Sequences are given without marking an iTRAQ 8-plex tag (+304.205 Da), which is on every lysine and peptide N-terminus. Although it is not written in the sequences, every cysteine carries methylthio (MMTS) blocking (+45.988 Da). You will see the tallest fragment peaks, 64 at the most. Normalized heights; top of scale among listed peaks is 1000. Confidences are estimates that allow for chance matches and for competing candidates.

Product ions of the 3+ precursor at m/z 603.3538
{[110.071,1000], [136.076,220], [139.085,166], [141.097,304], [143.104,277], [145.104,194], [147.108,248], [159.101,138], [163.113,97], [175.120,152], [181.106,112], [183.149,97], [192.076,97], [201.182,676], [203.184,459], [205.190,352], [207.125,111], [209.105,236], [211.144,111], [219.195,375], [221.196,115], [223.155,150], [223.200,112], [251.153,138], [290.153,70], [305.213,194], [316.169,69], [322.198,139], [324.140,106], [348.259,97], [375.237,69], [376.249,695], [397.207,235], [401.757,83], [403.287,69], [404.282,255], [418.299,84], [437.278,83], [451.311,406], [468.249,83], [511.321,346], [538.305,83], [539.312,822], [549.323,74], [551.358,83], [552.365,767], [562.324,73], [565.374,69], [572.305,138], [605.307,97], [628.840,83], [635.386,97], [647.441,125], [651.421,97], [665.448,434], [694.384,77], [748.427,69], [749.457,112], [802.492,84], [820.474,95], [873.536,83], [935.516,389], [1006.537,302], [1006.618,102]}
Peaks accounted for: y_1 (451.311); y_2 (552.365); y_3 (665.448); y_4^2 (401.757); y_5 (873.536); y_5^2 (437.278); y_9^2 (635.386); b_1 (376.249); b_2 (539.312); b_4 (749.457); b_5 (820.474); b_6 (935.516); b_7 (1006.537); b_8^2 (572.305); b_9^2 (628.840); y_3-H2O (647.441); b_5-H2O (802.492); a_1 (348.259); a_2 (511.321); internal AH-CO (181.106); internal PL-CO (183.149); internal AH (209.105); internal PL (211.144); internal PLAD (397.207); internal PLADAH (605.307); H immonium (110.071); Y immonium (136.076); cleaved tag (305.213)
Sequence: AYPLADAHLTK
ID confidence: near certain, 99%
PTMs: only the fixed ones; Elemental formula: C69[13C]14H134N20[15N]2O22; Intensity explained: 56%; Bonds covered: 9 of 10; Protein: NHP2-like protein 1 (SNU13, P55769); Position in protein: 10-20; Organism: Homo sapiens; Observed mass: 1807.040 Da

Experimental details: Organism of origin: Homo sapiens. Sample conditions: strain: Calu-3; material: cells. The digestion used trypsin. Instrument = TripleTOF 5600.